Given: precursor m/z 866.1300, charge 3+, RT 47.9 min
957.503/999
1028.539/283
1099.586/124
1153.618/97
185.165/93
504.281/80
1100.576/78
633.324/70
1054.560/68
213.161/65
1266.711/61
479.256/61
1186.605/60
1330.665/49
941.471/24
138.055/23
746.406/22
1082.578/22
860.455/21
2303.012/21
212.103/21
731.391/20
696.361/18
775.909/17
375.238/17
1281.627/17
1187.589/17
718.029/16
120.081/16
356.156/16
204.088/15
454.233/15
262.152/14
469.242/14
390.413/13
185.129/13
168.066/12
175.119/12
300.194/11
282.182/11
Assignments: 175.119 (y1+), 262.152 (y2+), 375.238 (y3+), 504.281 (y4+), 633.324 (y5+), 746.406 (y6+), 860.455 (y7+), 957.503 (y8+), 479.256 (y8++), 1028.539 (y9+), 1099.586 (y10+), 1186.605 (y11+), 1330.665 (y13+), 213.161 (b2+), 300.194 (b3+), 1082.578 (b11+), 1153.618 (b12+), 1266.711 (b13+), 282.182 (b3-H2O+), 775.909 (b17-H2O++), 185.165 (a2+), 185.129 (int. IA), 212.103 (int. PN), 454.233 (int. PNLE), 696.361 (int. PNLEEL)
Best candidate: VLSSGSTIHSIALGSSAAPNLEELSR
Conf.: very high, 99%
Elemental formula: C110H186N32O40
Monoisotopic mass: 2595.3504 Da
Precursor mass error: +6.8 ppm
Share of listed intensity explained: 86%
Order taken from the database: V1-L2, S4-I11, G14-S15

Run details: The origin of the sample is Homo sapiens. Fragmentation type: HCD.